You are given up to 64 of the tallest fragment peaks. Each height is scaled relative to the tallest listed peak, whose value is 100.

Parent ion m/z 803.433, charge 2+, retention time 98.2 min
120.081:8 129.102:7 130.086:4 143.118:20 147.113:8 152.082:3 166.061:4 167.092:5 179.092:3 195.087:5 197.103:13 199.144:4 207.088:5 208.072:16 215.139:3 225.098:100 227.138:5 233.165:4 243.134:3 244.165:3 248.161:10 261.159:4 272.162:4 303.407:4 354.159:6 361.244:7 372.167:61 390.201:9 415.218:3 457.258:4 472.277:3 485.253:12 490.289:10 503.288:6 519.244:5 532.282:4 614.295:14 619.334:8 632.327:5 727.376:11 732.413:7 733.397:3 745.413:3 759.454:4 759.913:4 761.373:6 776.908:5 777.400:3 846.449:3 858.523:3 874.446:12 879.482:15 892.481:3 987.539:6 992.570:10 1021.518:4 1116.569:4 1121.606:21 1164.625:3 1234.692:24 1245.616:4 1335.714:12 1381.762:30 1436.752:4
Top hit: SHFIEIFLEELTK
Confidence: 99%
Cleavages seen: 12 of 12 | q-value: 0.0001 | Organism: Homo sapiens | Neutral mass: 1604.851 Da | Stretches of unproven order: none
Peak identities:
mz,ion
120.081,imm(F)
129.102,y1-H2O
130.086,y1-NH3
147.113,y1
197.103,a2
207.088,b2-H2O
215.139,int LT
225.098,b2
233.165,int FI-CO
243.134,int IE
248.161,y2
261.159,int FI
354.159,b3-H2O
361.244,y3
372.167,b3
390.201,int FIE
457.258,a4
472.277,y4-H2O
485.253,b4
490.289,y4
503.288,int FIEI
519.244,int FLEE
614.295,b5
619.334,y5
727.376,b6
732.413,y6
759.913,y12^2
846.449,a7
874.446,b7
879.482,y7
987.539,b8
992.570,y8
1116.569,b9
1121.606,y9
1234.692,y10
1245.616,b10
1381.762,y11

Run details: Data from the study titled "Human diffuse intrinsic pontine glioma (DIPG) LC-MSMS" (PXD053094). The sample analysed here came from Homo sapiens. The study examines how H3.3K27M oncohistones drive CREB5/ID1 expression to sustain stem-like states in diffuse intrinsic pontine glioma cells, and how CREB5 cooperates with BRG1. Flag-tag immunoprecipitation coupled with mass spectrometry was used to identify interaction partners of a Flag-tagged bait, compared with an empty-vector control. Recorded for this sample: material: anti-Flag immunoprecipitate from whole-cell lysate; extract: Flag affinity pull-down, SDS-PAGE gel bands. Enzyme used for proteolysis: trypsin. How were the spectra acquired? On Q Exactive HF, using HCD.